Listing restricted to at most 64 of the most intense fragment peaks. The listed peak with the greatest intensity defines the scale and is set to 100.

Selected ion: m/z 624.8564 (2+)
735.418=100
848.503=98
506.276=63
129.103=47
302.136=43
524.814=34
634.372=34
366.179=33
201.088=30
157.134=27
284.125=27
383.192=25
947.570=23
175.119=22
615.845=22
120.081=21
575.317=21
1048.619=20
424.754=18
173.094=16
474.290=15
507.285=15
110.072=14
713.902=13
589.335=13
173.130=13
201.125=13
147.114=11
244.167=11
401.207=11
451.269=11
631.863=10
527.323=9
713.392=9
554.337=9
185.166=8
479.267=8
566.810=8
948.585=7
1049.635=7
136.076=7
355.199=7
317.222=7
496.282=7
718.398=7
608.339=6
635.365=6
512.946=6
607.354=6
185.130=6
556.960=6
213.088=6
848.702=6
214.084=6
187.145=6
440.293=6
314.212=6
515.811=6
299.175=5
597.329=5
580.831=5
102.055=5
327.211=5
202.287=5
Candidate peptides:
1. AETVLTKPSFR	firm, 99%
Monoisotopic mass: 1247.6874 Da; Precursor mass error: +8.7 ppm; Explained intensity: 64%; Backbone bonds with an ion: 8 of 10; Neutral mass: 1247.698 Da
Assignments: 102.055 -> immonium E, 120.081 -> immonium F, 173.094 -> a2, 173.130 -> int. TV-CO, 175.119 -> y1, 201.088 -> b2, 201.125 -> int. TV, 284.125 -> b3-H2O, 302.136 -> b3, 383.192 -> b4-H2O, 401.207 -> b4, 424.754 -> y7++, 474.290 -> y8++, 496.282 -> b5-H2O, 506.276 -> y4, 515.811 -> y9-H2O++, 524.814 -> y9++, 589.335 -> y10++, 597.329 -> b6-H2O, 615.845 -> precursor-H2O++, 634.372 -> y5, 718.398 -> y6-NH3, 735.418 -> y6, 848.503 -> y7, 947.570 -> y8, 1048.619 -> y9

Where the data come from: Sample species: Desulfofundulus sp. TPOSR. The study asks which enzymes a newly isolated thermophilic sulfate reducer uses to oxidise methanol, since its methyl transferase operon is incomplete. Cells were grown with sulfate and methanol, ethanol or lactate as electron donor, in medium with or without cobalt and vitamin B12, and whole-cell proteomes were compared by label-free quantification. Conditions of this sample: strain: TPOSR (DSM 110707); genome: GCF_011393055.1; material: cells; treatment: lactate (20 mM) as electron donor; time: mid-exponential phase. Protein digestion was performed with trypsin. Spectra were acquired by HCD fragmentation; the instrument was Orbitrap Exploris 480.